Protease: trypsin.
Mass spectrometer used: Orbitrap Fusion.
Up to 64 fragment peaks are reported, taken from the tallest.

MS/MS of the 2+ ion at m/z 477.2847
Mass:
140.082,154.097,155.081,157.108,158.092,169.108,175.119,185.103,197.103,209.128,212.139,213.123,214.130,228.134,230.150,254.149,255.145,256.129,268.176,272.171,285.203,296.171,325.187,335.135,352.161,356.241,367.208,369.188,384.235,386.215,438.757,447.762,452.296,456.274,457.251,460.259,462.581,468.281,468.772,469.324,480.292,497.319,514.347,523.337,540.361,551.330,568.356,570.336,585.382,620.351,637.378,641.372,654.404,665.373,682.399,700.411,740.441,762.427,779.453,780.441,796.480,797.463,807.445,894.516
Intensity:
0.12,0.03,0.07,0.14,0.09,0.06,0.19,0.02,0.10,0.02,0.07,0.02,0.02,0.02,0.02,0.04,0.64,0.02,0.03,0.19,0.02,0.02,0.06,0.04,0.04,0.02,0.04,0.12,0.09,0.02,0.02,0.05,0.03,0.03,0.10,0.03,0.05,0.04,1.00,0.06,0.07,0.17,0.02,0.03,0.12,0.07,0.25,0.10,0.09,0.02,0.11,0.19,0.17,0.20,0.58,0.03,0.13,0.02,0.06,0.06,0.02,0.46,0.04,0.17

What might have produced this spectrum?
RGVAIANPR
Match probability: 99%

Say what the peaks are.
175.119,y1
272.171,y2
386.215,y3
457.251,y4
570.336,y5
641.372,y6
740.441,y7
797.463,y8
214.130,b2
384.235,b4
497.319,b5
568.356,b6
682.399,b7
779.453,b8
157.108,y1-H2O
158.092,y1-NH3
255.145,y2-NH3
369.188,y3-NH3
780.441,y8-NH3
197.103,b2-NH3
296.171,b3-NH3
367.208,b4-NH3
480.292,b5-NH3
551.330,b6-NH3
665.373,b7-NH3
762.427,b8-NH3
285.203,a3
356.241,a4
469.324,a5
540.361,a6
654.404,a7
468.281,prec-H2O²⁺
468.772,prec-NH3²⁺
228.134,GVA internal

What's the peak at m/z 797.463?
m/z: 797.463 | Ion: y8 | Description: the last 8 residues (GVAIANPR), charge 1+

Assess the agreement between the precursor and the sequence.
With a calculated m/z of 477.2856, the error comes to -1.9 ppm.

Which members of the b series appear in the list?
b2, b4, b5, b6, b7 and b8.